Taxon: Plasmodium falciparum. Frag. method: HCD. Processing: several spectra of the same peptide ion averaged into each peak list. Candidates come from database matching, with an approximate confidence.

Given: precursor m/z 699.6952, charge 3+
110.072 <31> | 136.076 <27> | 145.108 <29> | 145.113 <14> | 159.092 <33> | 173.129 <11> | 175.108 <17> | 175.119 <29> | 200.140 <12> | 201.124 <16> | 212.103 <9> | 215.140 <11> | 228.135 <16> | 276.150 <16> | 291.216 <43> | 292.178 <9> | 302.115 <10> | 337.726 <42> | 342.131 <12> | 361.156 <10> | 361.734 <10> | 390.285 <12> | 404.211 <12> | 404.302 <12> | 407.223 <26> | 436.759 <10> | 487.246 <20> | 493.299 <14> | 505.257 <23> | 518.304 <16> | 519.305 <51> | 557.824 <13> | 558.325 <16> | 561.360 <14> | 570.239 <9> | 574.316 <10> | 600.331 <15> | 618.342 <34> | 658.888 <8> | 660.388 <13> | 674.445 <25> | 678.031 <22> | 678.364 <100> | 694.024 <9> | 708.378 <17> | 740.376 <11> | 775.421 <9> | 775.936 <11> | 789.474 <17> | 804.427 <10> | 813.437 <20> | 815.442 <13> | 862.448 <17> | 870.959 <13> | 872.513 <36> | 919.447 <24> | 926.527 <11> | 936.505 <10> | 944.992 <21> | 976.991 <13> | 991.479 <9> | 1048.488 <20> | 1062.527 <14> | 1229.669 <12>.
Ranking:
1. [iTRAQ4plex]-MQTLWDEIM[Oxidation]DINK[iTRAQ4plex]R (confidence 99%)
Formula: C85[13C]6H149N23[15N]2O27S2; Theoretical neutral mass: 2096.0638 Da; Bonds covered: 12 of 13; Order taken from the database: N12-K13
Annotated peaks: 175.12 y1+ +R, 561.36 y3+ +NK[iTRAQ4plex], 674.45 y4+ +I, 337.73 y4++, 789.47 y5+ +D, 936.51 y6+ +M[Oxidation], 740.38 y10++, 276.15 b1+ +[iTRAQ4plex]-M, 404.21 b2+ +Q, 505.26 b3+ +T, 618.34 b4+ +L, 804.43 b5+ +W, 919.45 b6+ +D, 1048.49 b7+ +E, 872.51 y6-CH4SO+, 1229.67 y9-CH4SO+, 708.38 y10-CH4SO++, 487.25 b3-H2O+, 600.33 b4-H2O+, 678.36 precursor-CH4SO+++, 694.02 precursor-NH3+++, 159.09 imm. W, 145.11 whole tag